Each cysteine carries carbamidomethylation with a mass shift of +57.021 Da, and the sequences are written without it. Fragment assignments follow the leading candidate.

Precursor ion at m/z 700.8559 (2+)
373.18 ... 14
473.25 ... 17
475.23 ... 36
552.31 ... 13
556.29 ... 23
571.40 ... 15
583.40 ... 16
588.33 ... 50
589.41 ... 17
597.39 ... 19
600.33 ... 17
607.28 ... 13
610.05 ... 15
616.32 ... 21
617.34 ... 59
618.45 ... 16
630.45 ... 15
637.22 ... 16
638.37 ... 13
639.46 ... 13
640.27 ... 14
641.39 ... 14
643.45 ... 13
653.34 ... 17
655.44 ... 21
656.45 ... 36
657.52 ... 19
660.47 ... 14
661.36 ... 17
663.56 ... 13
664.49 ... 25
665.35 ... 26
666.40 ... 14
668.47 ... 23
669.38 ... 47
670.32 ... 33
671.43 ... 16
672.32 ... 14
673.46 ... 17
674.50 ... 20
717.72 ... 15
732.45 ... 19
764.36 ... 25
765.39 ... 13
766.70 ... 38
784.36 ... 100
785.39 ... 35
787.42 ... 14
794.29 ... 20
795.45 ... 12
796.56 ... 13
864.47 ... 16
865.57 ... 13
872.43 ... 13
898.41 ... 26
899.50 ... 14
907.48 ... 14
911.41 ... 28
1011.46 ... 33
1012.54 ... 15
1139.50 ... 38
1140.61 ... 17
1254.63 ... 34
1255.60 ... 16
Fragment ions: 373.18 y3-NH3, 552.31 y9++, 556.29 b4, 600.33 y5-NH3, 617.34 y5, 618.45 y5 M+1, 630.45 y10++, 669.38 b5, 732.45 y6, 784.36 b6, 785.39 b6 M+1, 898.41 b7, 899.50 b7 M+1, 1011.46 b8, 1012.54 b8 M+1, 1139.50 b9, 1140.61 b9 M+1, 1254.63 b10, 1255.60 b10 M+1
Putative IDs:
  [Formyl]-LREEIDNLQDK [weak]

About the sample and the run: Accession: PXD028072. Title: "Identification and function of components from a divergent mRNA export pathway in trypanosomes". The sample originates from Trypanosoma cruzi Dm28c. Sample details: strain: Dm28c; genotype: wild type. Digestion: trypsin. The instrument was LTQ Orbitrap XL ETD. Fragment masses are of low resolution, good to about 0.5 m/z.